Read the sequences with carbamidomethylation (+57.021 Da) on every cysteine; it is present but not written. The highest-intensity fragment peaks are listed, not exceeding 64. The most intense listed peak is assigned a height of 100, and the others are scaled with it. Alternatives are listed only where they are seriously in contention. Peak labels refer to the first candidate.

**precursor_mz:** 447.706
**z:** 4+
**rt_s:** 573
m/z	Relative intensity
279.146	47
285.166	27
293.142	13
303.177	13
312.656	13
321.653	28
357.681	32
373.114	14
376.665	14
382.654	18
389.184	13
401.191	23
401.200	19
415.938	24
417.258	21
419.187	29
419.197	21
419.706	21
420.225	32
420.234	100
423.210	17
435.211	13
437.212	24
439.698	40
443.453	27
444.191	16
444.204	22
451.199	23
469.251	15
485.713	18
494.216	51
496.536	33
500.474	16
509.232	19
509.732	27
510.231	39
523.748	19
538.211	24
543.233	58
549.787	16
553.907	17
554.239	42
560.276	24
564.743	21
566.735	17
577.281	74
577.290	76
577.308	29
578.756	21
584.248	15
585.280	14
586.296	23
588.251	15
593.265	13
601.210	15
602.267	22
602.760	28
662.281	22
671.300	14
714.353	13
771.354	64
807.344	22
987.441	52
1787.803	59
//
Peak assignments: 417.26 = y(3), 577.29 = y(4), 714.35 = y(5), 357.68 = y(5)^2+, 401.19 = y(6)^2+, 509.23 = y(8)^2+, 602.27 = y(10)^2+, 376.67 = y(12)^4+, 285.17 = b(2), 585.28 = b(4), 321.65 = b(5)^2+, 771.35 = b(6), 987.44 = b(8), 494.22 = b(8)^2+, 564.74 = y(9)-18^2+, 593.27 = y(10)-18^2+, 662.28 = y(11)-17^2+, 807.34 = y(13)-18^2+, 312.66 = b(5)-18^2+, 485.71 = b(8)-17^2+, 420.23 = a(3), 443.45 = prec-17^4+, 1787.80 = prec
Plausible peptides:
  RQYHGETDSHCNRK (very high, 99%)
PTMs: only the fixed ones | Molecular formula: C71H110N28O25S | Monoisotopic mass: 1786.7918 Da | Explained intensity: 43% | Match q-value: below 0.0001 | From protein: Triosephosphate isomerase (tpiA, A0A3M7L7U7) | Residues: 100-113 | Species: Chryseobacterium nematophagum | Measured neutral mass: 1786.795 Da | Order not shown by the fragments: R1-Q2, Y3-H4, T7-D8, N12-K14

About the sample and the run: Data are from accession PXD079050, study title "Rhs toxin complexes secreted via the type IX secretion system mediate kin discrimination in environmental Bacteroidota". The sample was obtained from Chryseobacterium nematophagum. Recorded for this sample: material: culture supernatant (secreted proteins); time: overnight culture; extract: TCA precipitation. Cleavage enzyme: trypsin. Data were collected on timsTOF HT.